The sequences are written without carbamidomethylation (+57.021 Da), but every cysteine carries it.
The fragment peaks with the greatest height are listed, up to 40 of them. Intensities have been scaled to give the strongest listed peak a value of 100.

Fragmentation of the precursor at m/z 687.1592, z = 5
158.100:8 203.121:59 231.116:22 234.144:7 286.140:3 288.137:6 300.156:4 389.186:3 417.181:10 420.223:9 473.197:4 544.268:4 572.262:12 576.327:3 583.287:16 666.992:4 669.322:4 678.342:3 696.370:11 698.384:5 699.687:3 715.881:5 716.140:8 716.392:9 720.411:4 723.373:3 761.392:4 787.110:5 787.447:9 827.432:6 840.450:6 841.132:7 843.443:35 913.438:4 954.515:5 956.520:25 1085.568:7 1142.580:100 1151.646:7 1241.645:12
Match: MGFHVPPFCSISHLHLHVIAPVKEFGFLSK
Reliability: 0.90
Other candidates: nothing close
Monoisotopic mass: 3430.7835 Da
Matched intensity: 22%
Cleavages seen: 12 of 29
Source protein: Adenosine 5'-monophosphoramidase HINT3 (Hint3, Q9CPS6)
Position in protein: 114-143
Residues whose order the peaks leave open: M1-H4, P7-F8, S10-I11, S12-H15, L16-V18, I19-A20, P21-K23, F25-L28, S29-K30
Fragment ions: y2 = 234.14, y6 = 698.38, y7 = 827.43, y10 = 1151.65, y10(2+) = 576.33, y19(3+) = 720.41, y21(3+) = 787.11, y22(3+) = 840.45, b4 = 473.20, b5 = 572.26, b6 = 669.32, b8 = 913.44, b15(3+) = 583.29, b18(3+) = 699.69, a5 = 544.27, y21(3+) iso1 = 787.45
Looks chimeric with: MVGEIFIYWSK, charge 2, m/z 686.85; its peaks: b2 = 231.12, b3 = 288.14, b4 = 417.18, y3 = 420.22, y5 = 696.37, y6 = 843.44, y7 = 956.52, y8 = 1085.57

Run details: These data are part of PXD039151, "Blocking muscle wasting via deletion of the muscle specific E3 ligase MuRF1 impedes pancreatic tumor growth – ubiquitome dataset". In terms of species, the sample is from Mus musculus. Proteolytic enzyme: trypsin. Note that the data were acquired on Orbitrap Fusion Lumos with HCD fragmentation.